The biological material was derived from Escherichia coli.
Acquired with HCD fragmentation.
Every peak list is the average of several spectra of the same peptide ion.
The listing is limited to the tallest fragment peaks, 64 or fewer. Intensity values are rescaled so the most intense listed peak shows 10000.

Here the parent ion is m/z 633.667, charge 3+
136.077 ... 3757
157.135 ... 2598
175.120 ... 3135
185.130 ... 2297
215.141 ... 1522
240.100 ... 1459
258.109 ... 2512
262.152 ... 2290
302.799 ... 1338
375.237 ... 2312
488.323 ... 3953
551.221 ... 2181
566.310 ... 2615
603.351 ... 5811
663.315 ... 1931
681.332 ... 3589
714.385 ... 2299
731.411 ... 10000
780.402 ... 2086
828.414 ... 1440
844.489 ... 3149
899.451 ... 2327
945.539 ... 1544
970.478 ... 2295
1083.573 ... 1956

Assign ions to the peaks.
136.08 [Y immonium], 175.12 [y1], 215.14 [internal-TI], 240.10 [b2-H2O], 258.11 [b2], 262.15 [y2], 375.24 [y3], 488.32 [y4], 551.22 [b4-NH3], 603.35 [y5], 663.32 [b5-H2O], 681.33 [b5], 714.39 [y6-NH3], 731.41 [y6], 780.40 [b6], 844.49 [y7], 945.54 [y8]

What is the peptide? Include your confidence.
- QEYFLVSSTIQDILSR - 99%

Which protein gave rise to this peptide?
Glycogen phosphorylase (glgP, P0AC86), residues 285 to 300.